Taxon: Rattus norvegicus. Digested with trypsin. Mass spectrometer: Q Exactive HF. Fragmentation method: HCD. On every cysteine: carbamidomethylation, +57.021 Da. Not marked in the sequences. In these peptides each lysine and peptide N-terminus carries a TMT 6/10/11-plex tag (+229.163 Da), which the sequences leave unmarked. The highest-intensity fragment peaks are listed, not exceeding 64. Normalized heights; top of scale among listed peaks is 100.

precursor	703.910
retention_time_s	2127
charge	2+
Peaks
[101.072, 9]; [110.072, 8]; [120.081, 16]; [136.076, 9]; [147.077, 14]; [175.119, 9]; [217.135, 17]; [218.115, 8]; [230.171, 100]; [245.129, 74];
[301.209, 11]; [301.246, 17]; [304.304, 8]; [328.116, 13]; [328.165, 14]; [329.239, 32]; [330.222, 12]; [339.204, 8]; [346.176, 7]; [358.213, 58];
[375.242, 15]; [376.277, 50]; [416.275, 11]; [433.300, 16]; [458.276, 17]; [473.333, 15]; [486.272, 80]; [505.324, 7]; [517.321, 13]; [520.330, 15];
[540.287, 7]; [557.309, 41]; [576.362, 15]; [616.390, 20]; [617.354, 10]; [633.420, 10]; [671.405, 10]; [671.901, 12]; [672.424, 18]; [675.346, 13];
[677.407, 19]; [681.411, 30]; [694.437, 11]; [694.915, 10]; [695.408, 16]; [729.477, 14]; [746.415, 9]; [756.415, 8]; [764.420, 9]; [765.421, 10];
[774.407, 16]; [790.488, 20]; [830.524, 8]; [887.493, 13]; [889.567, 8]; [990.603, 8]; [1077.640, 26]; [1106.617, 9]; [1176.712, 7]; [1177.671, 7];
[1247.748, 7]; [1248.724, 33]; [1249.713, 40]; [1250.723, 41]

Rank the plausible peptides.
AMENVLSGK
Probability: 0.99

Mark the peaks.
y1 376.277 | y2 433.300 | y3 520.330 | y4 633.420 | y8 1106.617 | b1 301.209 | b4 675.346 | b5 774.407 | b6 887.493 | y2-NH3 416.275 | y4-NH3 616.390 | a5 746.415 | parent-H2O^2 694.915 | parent-NH3^2 695.408 | whole tag 230.171

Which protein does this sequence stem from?
NADH dehydrogenase [ubiquinone] 1 alpha subcomplex subunit 2 (Ndufa2, D3ZS58), residues 89 to 97.